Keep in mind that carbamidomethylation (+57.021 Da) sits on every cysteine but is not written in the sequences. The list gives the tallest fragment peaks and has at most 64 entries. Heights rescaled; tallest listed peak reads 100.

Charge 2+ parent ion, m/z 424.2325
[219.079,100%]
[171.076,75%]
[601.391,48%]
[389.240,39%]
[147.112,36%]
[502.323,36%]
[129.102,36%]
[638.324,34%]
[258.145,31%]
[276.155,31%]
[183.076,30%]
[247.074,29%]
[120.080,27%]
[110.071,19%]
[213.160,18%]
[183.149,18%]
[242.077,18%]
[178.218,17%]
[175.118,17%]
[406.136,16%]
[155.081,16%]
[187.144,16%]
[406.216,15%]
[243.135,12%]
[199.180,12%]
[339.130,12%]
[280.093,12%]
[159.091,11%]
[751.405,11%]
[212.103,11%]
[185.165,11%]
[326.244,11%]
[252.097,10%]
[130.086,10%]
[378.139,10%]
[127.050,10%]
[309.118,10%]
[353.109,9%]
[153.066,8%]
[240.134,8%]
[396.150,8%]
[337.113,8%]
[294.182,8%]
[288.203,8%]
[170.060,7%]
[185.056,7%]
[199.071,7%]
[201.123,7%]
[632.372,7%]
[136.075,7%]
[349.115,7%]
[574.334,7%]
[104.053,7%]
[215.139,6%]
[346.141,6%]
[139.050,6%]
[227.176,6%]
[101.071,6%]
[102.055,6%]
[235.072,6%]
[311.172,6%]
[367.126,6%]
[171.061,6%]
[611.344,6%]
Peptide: DMVILEK (confidence 95%)
Modifications: none
Monoisotopic mass: 846.4521 Da
Intensity explained: 40%
Precursor neutral mass: 846.450 Da
Stretches of unproven order: D1-M2
What each peak is: 102.055 (imm(E)); 104.053 (imm(M)); 129.102 (y1-H2O); 130.086 (y1-NH3); 147.112 (y1); 219.079 (a2); 247.074 (b2); 258.145 (y2-H2O); 276.155 (y2); 326.244 (internal-VIL); 346.141 (b3); 389.240 (y3); 502.323 (y4); 601.391 (y5)

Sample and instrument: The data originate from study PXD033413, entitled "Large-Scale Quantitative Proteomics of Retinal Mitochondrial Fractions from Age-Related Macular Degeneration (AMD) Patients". Taxonomy: Homo sapiens. The sample: material: retinal pigment epithelium, organelle-enriched fraction; clinical group: no AMD (Minnesota Grading System stage 1). The digestion used trypsin. Spectrometer: Orbitrap Fusion Lumos.